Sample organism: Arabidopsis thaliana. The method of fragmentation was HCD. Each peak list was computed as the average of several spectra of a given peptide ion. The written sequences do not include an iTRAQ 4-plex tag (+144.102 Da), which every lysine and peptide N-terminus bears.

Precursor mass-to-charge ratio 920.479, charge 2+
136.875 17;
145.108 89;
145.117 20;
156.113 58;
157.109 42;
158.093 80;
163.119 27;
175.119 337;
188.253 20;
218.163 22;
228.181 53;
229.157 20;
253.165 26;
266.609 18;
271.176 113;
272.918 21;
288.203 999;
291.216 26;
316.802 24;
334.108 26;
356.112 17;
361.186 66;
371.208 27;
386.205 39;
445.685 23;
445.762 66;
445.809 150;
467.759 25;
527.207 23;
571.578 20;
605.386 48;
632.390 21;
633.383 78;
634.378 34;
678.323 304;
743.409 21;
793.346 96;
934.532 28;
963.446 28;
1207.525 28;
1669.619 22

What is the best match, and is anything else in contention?
TDKPFGIN(deam)GSMDLR, probability 99%

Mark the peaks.
145.108,intact tag
157.109,y1-18
158.093,y1-17
175.119,y1
218.163,a1
271.176,y2-17
288.203,y2
334.108,internal SMD
361.186,b2
386.205,y3-17
605.386,a3
633.383,b3
634.378,b3 M+1
678.323,y6
793.346,y7
934.532,b6
963.446,y9